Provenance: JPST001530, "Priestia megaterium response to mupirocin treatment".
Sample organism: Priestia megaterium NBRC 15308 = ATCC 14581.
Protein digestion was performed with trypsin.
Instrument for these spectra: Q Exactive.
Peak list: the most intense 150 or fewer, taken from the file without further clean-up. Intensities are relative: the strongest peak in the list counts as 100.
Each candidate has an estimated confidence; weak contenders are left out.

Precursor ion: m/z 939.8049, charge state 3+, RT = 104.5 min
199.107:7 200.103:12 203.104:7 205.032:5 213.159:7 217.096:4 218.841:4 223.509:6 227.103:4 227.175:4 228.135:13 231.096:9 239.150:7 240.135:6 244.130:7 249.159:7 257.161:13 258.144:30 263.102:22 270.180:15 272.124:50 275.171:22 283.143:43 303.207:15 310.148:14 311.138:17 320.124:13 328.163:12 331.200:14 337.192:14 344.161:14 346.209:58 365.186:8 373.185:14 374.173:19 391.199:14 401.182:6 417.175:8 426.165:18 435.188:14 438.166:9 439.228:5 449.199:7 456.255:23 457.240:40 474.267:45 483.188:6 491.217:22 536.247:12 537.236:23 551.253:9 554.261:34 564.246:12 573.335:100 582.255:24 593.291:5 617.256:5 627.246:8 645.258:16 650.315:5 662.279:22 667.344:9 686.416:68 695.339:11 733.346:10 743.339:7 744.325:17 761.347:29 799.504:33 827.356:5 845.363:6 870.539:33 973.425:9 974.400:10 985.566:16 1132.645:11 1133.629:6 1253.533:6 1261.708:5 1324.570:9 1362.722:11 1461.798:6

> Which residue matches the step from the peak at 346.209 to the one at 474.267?
Subtraction gives 128.058, which matches the residue mass of glutamine (Q) (128.059).

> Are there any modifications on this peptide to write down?
Negative.

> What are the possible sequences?
* YFDGVIPTYEGNVTEFDALIVQAQK: 99%

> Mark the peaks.
573.335 = y5, 686.416 = y6, 346.209 = y3, 272.124 = internal DGV, 474.267 = y4, 283.143 = a2, 457.240 = y4-NH3, 554.261 = a5, 799.504 = y7, 870.539 = y8, 258.144 = y2-NH3, 582.255 = b5, 456.255 = y4-H2O, 662.279 = internal PTYEGN, 263.102 = internal FD, 275.171 = y2, 426.165 = b3, 311.138 = b2, 985.566 = y9, 270.180 = internal GVI, 320.124 = internal FDG, 228.135 = internal VQ, 257.161 = y2-H2O, 200.103 = internal QA, 564.246 = b5-H2O, 328.163 = internal QAQ, 695.339 = b6, 1132.645 = y10, 1362.722 = y12, 667.344 = a6, 231.096 = internal TE, 213.159 = internal VI, 199.107 = internal PT, 203.104 = internal TE-CO, 1461.798 = y13, 483.188 = b4, 227.175 = internal LI

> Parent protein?
Methionine--tRNA ligase (metG, A0A0B6AGZ0), residues 380 to 404.